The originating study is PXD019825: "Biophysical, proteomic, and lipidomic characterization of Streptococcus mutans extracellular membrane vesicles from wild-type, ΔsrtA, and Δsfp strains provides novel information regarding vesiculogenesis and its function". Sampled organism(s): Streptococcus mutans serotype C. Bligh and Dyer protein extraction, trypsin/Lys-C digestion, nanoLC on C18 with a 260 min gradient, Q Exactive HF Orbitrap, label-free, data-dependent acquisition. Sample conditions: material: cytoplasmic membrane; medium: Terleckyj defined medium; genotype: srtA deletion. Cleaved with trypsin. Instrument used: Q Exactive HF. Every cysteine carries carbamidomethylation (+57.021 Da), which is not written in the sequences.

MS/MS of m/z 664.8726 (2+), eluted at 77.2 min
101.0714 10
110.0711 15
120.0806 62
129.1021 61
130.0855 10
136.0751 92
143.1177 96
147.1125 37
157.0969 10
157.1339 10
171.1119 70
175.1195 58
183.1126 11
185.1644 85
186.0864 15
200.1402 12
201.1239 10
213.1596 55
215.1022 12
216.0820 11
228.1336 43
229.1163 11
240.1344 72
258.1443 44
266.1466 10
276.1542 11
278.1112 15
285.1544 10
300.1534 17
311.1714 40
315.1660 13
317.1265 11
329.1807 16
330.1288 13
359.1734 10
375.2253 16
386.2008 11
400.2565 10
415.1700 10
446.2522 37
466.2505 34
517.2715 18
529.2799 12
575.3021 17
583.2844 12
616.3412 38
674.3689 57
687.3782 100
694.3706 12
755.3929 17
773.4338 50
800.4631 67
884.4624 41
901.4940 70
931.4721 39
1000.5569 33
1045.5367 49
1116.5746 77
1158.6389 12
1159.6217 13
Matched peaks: 101.0714 imm(Q) | 129.1021 y1-H2O | 130.0855 y1-NH3 | 143.1177 a2 | 147.1125 y1 | 171.1119 b2 | 240.1344 b3-H2O | 258.1443 b3 | 276.1542 y2 | 300.1534 internal VEA | 311.1714 b4-H2O | 329.1807 b4 | 375.2253 y3 | 386.2008 internal SAVQ | 446.2522 y4 | 575.3021 y5 | 674.3689 y6 | 773.4338 y7 | 884.4624 y8-NH3 | 901.4940 y8 | 1000.5569 y9 | 1158.6389 y11
Proposed sequence: GLSAVQVVEAVEK
Reliability: 99%
Mods: none | Elemental formula: C58H101N15O20 | Precursor mass error: -3.1 ppm | Share of listed intensity explained: 43% | Cleavages seen: 11 of 12 | Source protein: Adenosine deaminase (add, Q8DTN8) | Position in protein: 120-132 | Observed mass: 1327.731 Da
Probable second peptide in the scan: LVANMLAVAGVDR/2 at m/z 664.87, with 175.1195 y1 | 213.1596 b2 | 517.2715 y5 | 529.2799 b5 | 616.3412 y6 | 687.3782 y7 | 800.4631 y8 | 1045.5367 y10 | 1116.5746 y11